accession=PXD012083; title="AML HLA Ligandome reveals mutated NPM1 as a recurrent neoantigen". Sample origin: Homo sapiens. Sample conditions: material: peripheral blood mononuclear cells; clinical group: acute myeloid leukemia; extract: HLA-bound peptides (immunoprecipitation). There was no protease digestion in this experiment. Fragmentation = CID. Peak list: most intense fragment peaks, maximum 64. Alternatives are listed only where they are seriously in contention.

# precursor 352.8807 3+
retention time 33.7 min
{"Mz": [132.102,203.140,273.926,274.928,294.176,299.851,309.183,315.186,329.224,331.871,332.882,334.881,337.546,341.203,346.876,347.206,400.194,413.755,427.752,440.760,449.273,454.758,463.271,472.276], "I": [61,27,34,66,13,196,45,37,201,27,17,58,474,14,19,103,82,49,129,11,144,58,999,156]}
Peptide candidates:
  NREKRGLAL 90%
PTMs: none
Calculated mass: 1055.6200 Da
Observed mass: 1055.620 Da
Stretches of unproven order: N1-E3, K4-L7
Peak annotations:
y1: 132.10
y2: 203.14
y6²⁺: 329.22
b3: 400.19
b7²⁺: 427.75
b8²⁺: 463.27
b8-NH3²⁺: 454.76
p-H2O³⁺: 346.88
p-NH3³⁺: 347.21